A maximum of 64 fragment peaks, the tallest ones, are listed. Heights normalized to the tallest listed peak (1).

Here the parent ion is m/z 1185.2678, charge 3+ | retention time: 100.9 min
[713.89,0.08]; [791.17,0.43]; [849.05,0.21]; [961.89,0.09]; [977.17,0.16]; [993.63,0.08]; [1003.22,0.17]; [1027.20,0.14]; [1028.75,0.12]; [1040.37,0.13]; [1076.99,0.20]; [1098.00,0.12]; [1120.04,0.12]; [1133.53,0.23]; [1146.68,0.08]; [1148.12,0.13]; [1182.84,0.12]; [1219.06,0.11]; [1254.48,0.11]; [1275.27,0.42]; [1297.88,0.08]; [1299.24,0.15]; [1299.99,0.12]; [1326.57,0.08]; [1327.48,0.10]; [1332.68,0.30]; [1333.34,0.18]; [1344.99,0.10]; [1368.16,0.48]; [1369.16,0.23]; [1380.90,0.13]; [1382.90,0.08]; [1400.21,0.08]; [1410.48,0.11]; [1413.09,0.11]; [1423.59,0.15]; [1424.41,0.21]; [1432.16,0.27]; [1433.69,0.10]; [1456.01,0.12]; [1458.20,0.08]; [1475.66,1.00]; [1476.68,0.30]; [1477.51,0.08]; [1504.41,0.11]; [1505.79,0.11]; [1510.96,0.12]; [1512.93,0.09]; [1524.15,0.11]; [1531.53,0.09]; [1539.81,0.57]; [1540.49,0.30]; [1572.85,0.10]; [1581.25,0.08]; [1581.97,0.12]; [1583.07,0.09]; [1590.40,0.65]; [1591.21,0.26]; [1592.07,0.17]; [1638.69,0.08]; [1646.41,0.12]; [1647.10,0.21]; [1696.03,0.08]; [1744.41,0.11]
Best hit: NM(ox)ITGASQADNAVLVVAADDGVAPQ(deam)TREHVFLAR (confidence 0.35)
Observed mass: 3552.782 Da
Assigned peaks:
mz,ion
1475.66,y28++ or b29++
1590.40,y31++
1539.81,y30++
1368.16,y26++
1275.27,y24++
1332.68,y25++
1432.16,y27++
1133.53,y21++
1647.10,y32++
849.05,y15++
1076.99,y20++
1027.20,y19++ or y30+++
1581.97,y14
1182.84,y22++
1572.85,a16
1583.07,y14 iso1

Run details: The sample under study is from Haloferax volcanii. Recorded for this sample: material: cytoplasmic extract, nickel affinity eluate; extract: His6-tag co-affinity isolation, tryptic digest. The digest was prepared with trypsin. Instrument used: LTQ Orbitrap Velos. Fragmentation used: CID. Low-resolution MS/MS; allow 0.5 m/z on fragment masses.